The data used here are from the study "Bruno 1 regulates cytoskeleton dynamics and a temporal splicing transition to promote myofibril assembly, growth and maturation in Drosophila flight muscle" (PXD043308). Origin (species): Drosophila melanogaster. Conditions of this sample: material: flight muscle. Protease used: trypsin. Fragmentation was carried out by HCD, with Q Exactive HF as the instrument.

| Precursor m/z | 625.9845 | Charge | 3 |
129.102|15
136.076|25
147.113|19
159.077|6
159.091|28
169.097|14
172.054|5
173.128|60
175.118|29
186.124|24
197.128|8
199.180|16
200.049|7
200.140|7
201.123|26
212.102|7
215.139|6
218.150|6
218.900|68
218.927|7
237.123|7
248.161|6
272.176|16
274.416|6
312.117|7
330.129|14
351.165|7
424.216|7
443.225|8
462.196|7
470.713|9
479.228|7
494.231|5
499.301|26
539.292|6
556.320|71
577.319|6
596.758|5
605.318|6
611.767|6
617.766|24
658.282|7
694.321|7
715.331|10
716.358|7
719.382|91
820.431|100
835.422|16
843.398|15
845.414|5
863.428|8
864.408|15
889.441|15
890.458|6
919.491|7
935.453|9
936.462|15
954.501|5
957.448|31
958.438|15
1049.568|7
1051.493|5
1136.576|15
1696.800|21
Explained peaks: y1 +R 175.118 | y4 +PNI 499.301 | y5 +G 556.320 | y6 +Y 719.382 | y7 +T 820.431 | y8 +V 919.491 | b5 715.331 | b6 +Q 843.398 | b7 +N 957.448 | b7(2+) 479.228 | y5-17 539.292 | b7-17(2+) 470.713 | a2 272.176 | internal VT-28 173.128 | internal VT 201.123 | internal PN 212.102 | internal QNVT 443.225 | immonium Y 136.076 | immonium W 159.091
Ranked matches: {"WLK[Carbamidomethyl]DDQNVTYGPNIR": "low, 45%", "[Carbamidomethyl]-WLKDDQNVTYGPNIR": "very low, 25%", "another sequence or form": "very low, 30%"}
The peaks do not settle the modification site.
Neutral mass: 1874.932 Da